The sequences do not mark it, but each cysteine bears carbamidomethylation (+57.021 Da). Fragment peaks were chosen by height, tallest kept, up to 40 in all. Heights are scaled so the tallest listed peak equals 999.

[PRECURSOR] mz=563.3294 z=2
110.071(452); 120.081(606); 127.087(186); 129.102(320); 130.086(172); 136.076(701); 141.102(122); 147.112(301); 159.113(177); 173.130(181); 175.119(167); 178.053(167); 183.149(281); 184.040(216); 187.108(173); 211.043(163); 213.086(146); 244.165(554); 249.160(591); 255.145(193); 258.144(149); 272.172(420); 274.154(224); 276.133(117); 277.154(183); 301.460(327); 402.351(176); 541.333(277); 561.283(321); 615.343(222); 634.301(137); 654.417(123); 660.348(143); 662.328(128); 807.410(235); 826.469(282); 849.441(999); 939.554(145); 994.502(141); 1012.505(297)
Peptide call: VSLGDLPTVPK 0.99
Precursor error: +0.1 ppm
Share of listed intensity explained: 24%
Bonds covered: 6 of 10
Precursor neutral mass: 1124.644 Da
Residues the ladder does not order: V1-S2, G4-D5, P7-V9
Ions assigned: 129.10 = y1-H2O | 130.09 = y1-NH3 | 147.11 = y1 | 159.11 = a2 | 187.11 = b2 | 244.17 = y2 | 258.14 = internal-SLG | 541.33 = y5 | 654.42 = y6 | 826.47 = y8 | 939.55 = y9

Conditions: The sample was obtained from Sus scrofa domesticus. The proteins had been digested by trypsin. Fragment spectra were generated by HCD and measured on Q Exactive HF.